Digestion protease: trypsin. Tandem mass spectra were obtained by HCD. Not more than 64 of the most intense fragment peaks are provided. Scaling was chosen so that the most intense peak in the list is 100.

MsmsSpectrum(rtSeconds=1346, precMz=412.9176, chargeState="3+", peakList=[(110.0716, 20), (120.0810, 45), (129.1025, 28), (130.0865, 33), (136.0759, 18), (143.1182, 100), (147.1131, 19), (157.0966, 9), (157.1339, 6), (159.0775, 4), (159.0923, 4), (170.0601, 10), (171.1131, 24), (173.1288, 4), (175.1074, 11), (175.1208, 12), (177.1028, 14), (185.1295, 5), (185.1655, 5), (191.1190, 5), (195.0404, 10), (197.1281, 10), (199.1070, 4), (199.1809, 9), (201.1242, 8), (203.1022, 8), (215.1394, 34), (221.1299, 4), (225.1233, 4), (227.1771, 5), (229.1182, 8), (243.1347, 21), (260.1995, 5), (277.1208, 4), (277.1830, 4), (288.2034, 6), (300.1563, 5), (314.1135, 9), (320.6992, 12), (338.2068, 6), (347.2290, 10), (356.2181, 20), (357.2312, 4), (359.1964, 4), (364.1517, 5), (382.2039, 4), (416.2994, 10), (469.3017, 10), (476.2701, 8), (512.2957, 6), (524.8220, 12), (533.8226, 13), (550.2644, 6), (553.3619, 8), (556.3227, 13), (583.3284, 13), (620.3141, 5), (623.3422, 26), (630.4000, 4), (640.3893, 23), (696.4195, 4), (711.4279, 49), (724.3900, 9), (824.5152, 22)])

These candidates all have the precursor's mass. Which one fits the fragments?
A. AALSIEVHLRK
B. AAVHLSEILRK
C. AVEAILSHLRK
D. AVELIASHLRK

Select D (AVELIASHLRK). Matched b and y ions stand at 4 for A, 2 for B, 10 for C and 13 for D.

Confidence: 0.99
Ions assigned: 143.1182: a2; 711.4279: y6; 215.1394: int. EL-CO; 130.0865: y1-NH3; 129.1025: y1-H2O; 171.1131: b2; 640.3893: y5; 824.5152: y7; 243.1347: int. EL; 356.2181: y6 2+; 110.0716: immonium H; 147.1131: y1; 533.8226: y9 2+; 320.6992: y5 2+; 524.8220: y9-H2O 2+; 416.2994: y3; 469.3017: y8 2+; 199.1809: int. LI-CO; 229.1182: int. VE; 553.3619: y4; 201.1242: int. VE-CO; 157.1339: int. IA-CO; 185.1295: int. IA; 227.1771: int. LI; 300.1563: b3; 277.1830: y4 2+; 225.1233: int. EL-H2O; 159.0775: int. AS